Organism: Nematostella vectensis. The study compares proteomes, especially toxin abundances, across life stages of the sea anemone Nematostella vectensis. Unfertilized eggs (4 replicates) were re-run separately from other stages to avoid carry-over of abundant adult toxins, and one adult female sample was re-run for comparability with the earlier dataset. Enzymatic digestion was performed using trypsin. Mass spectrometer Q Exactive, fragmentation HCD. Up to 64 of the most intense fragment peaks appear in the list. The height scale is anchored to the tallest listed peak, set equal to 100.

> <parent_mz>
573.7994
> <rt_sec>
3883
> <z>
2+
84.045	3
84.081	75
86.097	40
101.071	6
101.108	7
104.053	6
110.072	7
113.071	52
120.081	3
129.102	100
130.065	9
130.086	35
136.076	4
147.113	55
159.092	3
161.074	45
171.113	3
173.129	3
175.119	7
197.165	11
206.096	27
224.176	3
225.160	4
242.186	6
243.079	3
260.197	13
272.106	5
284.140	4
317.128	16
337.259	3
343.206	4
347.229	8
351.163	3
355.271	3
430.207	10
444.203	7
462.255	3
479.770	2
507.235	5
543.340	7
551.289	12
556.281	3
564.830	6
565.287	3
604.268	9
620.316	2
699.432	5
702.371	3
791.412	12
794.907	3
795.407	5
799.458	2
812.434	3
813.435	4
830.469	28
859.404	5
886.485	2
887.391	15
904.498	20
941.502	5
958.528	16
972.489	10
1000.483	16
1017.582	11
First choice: [Carbamidomethyl]-MQMRPWLK, 0.70; or M[Carbamidomethyl]QMRPWLK, 0.20
Species: Nematostella vectensis
Fragment matches (top candidate):
m/z 84.045: imm Q-NH3
m/z 84.081: imm K-NH3
m/z 86.097: imm L/I
m/z 101.071: imm Q
m/z 101.108: imm K
m/z 104.053: imm M
m/z 129.102: y1-H2O
m/z 130.086: y1-NH3
m/z 147.113: y1
m/z 159.092: imm W
m/z 161.074: a1
m/z 242.186: y2-H2O
m/z 260.197: y2
m/z 284.140: int PW
m/z 317.128: b2
m/z 351.163: b5++
m/z 444.203: b6++
m/z 479.770: y7++
m/z 565.287: precursor-NH3++
m/z 604.268: b4
m/z 699.432: y5
m/z 813.435: y6-NH3
m/z 830.469: y6
m/z 941.502: y7-NH3
m/z 958.528: y7
m/z 972.489: a7
m/z 1000.483: b7